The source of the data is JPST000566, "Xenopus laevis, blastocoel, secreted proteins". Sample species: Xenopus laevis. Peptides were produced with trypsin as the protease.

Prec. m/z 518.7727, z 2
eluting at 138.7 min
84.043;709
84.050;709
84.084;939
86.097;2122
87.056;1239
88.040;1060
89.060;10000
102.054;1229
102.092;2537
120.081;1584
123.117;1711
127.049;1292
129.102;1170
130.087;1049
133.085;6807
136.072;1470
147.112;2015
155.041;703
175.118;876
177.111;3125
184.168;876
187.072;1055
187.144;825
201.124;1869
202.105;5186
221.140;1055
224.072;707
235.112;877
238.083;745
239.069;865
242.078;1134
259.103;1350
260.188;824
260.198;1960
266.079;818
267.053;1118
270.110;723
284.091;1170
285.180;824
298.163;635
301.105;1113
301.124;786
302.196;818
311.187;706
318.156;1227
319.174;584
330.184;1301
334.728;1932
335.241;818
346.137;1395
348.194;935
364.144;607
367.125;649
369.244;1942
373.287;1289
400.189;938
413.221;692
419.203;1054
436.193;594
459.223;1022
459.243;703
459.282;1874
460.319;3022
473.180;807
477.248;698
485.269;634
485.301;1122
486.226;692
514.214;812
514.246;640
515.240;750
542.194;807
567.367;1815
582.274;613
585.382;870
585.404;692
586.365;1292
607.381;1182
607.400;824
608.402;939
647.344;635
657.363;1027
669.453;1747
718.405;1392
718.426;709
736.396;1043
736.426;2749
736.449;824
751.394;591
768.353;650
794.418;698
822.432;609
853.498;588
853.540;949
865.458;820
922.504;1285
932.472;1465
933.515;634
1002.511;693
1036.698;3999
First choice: NGEEFSLLK
Est. probability: 0.99
Modifications: none | Molecular formula: C46H73N11O16 | Calculated mass: 1035.5237 Da | Mass error: +6.9 ppm | Bonds covered: 8 of 8 | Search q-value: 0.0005 | Neutral mass: 1035.531 Da | Order not fixed by the main ion series: none
Explained peaks: 84.043 is imm E-H2O, 84.084 is imm K-NH3, 86.097 is imm L/I, 87.056 is a1+, 102.054 is imm E, 120.081 is imm F, 129.102 is y1-H2O+, 130.087 is y1-NH3+, 147.112 is y1+, 155.041 is b2-NH3+, 260.198 is y2+, 284.091 is b3-NH3+, 301.105 is b3+, 373.287 is y3+, 460.319 is y4+, 607.381 is y5+, 718.405 is y6-H2O+, 736.426 is y6+, 865.458 is y7+, 922.504 is y8+